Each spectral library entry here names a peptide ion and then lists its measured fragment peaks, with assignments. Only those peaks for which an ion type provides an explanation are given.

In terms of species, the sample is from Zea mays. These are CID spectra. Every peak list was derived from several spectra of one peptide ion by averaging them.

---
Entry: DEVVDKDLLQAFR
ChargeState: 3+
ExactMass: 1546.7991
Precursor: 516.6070
msms:
  - [521.275, 1.00, "y4"]
  - [862.466, 0.71, "y7"]
  - [634.357, 0.61, "y5"]
  - [602.829, 0.61, "y10++"]
  - [652.362, 0.53, "y11++"]
  - [553.295, 0.52, "y9++"]
  - [747.441, 0.43, "y6"]
  - [801.351, 0.43, "b7"]
  - [393.217, 0.42, "y3"]
  - [914.432, 0.33, "b8"]
  - [495.781, 0.31, "y8++"]
  - [245.072, 0.29, "b2"]
  - [1105.589, 0.25, "y9"]
  - [217.077, 0.25, "a2"]
  - [504.248, 0.22, "y4-NH3"]
  - [344.139, 0.19, "b3"]
  - [458.215, 0.19, "internal VDKD"]
  - [990.558, 0.14, "y8"]
P(correct): 99%

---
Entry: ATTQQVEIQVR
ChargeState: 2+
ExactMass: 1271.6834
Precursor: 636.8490
msms:
  - [871.487, 1.00, "y7"]
  - [743.430, 0.98, "y6"]
  - [644.363, 0.96, "y5"]
  - [515.322, 0.33, "y4"]
  - [999.543, 0.31, "y8"]
  - [402.239, 0.25, "y3"]
  - [530.249, 0.19, "b5"]
  - [1100.591, 0.17, "y9"]
  - [542.288, 0.16, "y9-NH3++"]
  - [982.518, 0.16, "y8-NH3"]
  - [854.461, 0.16, "y7-NH3"]
  - [550.798, 0.15, "y9++"]
  - [491.270, 0.15, "y8-H2O++"]
  - [629.316, 0.14, "b6"]
  - [541.792, 0.14, "y9-H2O++"]
  - [358.164, 0.10, "internal TQQ"]
  - [500.275, 0.10, "y8++"]
  - [627.834, 0.09, "prec-H2O++"]
  - [402.191, 0.09, "b4"]
  - [758.357, 0.08, "b7"]
  - [611.308, 0.08, "b6-H2O"]
  - [601.321, 0.08, "y10++"]
  - [384.181, 0.07, "b4-H2O"]
  - [512.242, 0.07, "b5-H2O"]
  - [513.222, 0.07, "b5-NH3"]
  - [230.109, 0.07, "internal TQ"]
  - [256.124, 0.07, "b3-H2O"]
  - [853.475, 0.06, "y7-H2O"]
  - [340.155, 0.05, "internal TQQ-H2O"]
  - [274.182, 0.05, "y2"]
  - [457.234, 0.05, "internal TQQV"]
  - [626.352, 0.05, "y5-H2O"]
P(correct): 99%

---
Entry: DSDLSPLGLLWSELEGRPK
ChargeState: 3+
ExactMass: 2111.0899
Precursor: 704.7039
msms:
  - [797.937, 1.00, "y14++"]
  - [798.449, 0.74, "y14++ iso1"]
  - [841.453, 0.44, "y15++"]
  - [318.091, 0.28, "b3"]
  - [500.198, 0.23, "b5-H2O"]
  - [494.324, 0.22, "internal PLGLL"]
  - [915.486, 0.15, "y8"]
  - [947.015, 0.14, "y17-NH3++"]
  - [431.172, 0.13, "b4"]
  - [699.416, 0.12, "y6"]
  - [828.442, 0.11, "y7"]
  - [832.439, 0.09, "y15-H2O++"]
  - [990.529, 0.08, "y18-NH3++"]
  - [1101.547, 0.08, "y9"]
  - [1327.743, 0.07, "y11"]
  - [955.501, 0.06, "y17++"]
  - [916.474, 0.06, "y8 iso1"]
  - [457.281, 0.06, "y4"]
  - [788.933, 0.05, "y14-H2O++"]
  - [300.075, 0.01, "b3-H2O"]
P(correct): 99%

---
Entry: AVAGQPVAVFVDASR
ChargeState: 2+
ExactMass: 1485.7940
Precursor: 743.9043
msms:
  - [1060.566, 1.00, "y10"]
  - [864.448, 0.32, "y8"]
  - [694.342, 0.29, "y6"]
  - [427.223, 0.22, "b5"]
  - [793.410, 0.22, "y7"]
  - [530.784, 0.20, "y10++"]
  - [963.512, 0.12, "y9"]
  - [257.118, 0.10, "internal AGQ"]
  - [585.811, 0.09, "y11-H2O++"]
  - [547.275, 0.09, "y5"]
  - [1245.651, 0.08, "y12"]
  - [399.230, 0.08, "a5"]
  - [524.277, 0.08, "b6"]
  - [299.165, 0.06, "b4"]
  - [242.146, 0.06, "b3"]
  - [410.197, 0.05, "b5-NH3"]
  - [333.181, 0.04, "y3"]
  - [356.181, 0.04, "internal VAGQ"]
  - [735.383, 0.04, "prec-NH3++"]
  - [382.201, 0.04, "internal GQPV"]
  - [448.207, 0.04, "y4"]
  - [1188.618, 0.04, "y11"]
  - [606.317, 0.04, "b7-NH3"]
  - [1316.684, 0.03, "y13"]
  - [734.878, 0.03, "prec-H2O++"]
  - [650.328, 0.03, "y13-NH3++"]
  - [658.845, 0.03, "y13++"]
  - [268.163, 0.03, "internal PVA"]
  - [594.815, 0.03, "y11++"]
  - [940.511, 0.02, "b10"]
  - [525.273, 0.02, "b6 iso1"]
  - [1171.608, 0.02, "y11-NH3"]
  - [776.380, 0.02, "y7-NH3"]
  - [1228.615, 0.01, "y12-NH3"]
  - [514.290, 0.01, "internal PVAVF"]
  - [271.176, 0.01, "a4"]
P(correct): 99%

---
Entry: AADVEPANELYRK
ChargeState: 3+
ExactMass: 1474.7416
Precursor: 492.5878
msms:
  - [115.089, 1.00, "a2"]
  - [136.078, 0.67, "imm. Y"]
  - [495.772, 0.67, "y8++"]
  - [551.304, 0.67, "y9-H2O++"]
  - [609.821, 0.67, "y10++"]
  - [667.333, 0.67, "y11++"]
  - [702.857, 0.67, "y12++"]
  - [893.476, 0.67, "y7"]
  - [990.571, 0.67, "y8"]
  - [129.113, 0.33, "imm. R"]
  - [130.086, 0.33, "y1-NH3"]
  - [143.083, 0.33, "b2"]
  - [147.116, 0.33, "y1"]
  - [258.110, 0.33, "b3"]
  - [303.204, 0.33, "y2"]
  - [344.147, 0.33, "internal DVE"]
  - [447.254, 0.33, "y7++"]
P(correct): 99%